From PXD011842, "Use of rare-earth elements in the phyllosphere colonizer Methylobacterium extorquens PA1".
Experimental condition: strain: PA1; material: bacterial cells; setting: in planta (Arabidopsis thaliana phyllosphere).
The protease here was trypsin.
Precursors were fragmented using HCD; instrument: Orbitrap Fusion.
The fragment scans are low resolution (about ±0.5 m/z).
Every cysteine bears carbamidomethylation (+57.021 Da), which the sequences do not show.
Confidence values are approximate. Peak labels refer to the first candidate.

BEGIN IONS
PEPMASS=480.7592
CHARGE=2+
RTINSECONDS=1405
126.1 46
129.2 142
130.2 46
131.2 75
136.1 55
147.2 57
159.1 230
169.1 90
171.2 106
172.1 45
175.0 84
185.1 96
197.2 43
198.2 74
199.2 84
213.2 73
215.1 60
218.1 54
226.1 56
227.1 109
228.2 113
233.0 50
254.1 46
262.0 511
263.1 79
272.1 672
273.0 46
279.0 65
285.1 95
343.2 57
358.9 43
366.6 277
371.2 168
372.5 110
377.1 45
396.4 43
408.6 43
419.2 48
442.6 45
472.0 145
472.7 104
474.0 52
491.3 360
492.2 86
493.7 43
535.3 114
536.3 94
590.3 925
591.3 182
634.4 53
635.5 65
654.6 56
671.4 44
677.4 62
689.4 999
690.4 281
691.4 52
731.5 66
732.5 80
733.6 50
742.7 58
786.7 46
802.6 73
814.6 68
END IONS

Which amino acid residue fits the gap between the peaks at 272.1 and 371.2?
The residue mass of valine (V) is 99.1, which matches the gap of 99.1.

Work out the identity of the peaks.
m/z 689.4: y6
m/z 590.3: y5
m/z 272.1: b3
m/z 262.0: y2
m/z 491.3: y4
m/z 690.4: y6 isotope
m/z 159.1: b2
m/z 591.3: y5 isotope
m/z 371.2: b4
m/z 472.0: prec-18^2
m/z 492.2: y4 isotope
m/z 175.0: y1
m/z 131.2: a2
m/z 802.6: y7
m/z 254.1: b3-18
m/z 377.1: y3

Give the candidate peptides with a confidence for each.
TGIVVNDSR - 0.99

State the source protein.
enoyl-CoA hydratase (BK022_15555, A0A1S1P2N7), residues 502 to 510; it is shared, with other genes numbering 1.

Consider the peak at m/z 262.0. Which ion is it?
m/z 262.0 is y2: the last 2 residues (SR), charge 1+.

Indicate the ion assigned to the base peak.
The ion observed at m/z 689.4 is y6. It represents the last 6 residues (VVNDSR), charge 1+.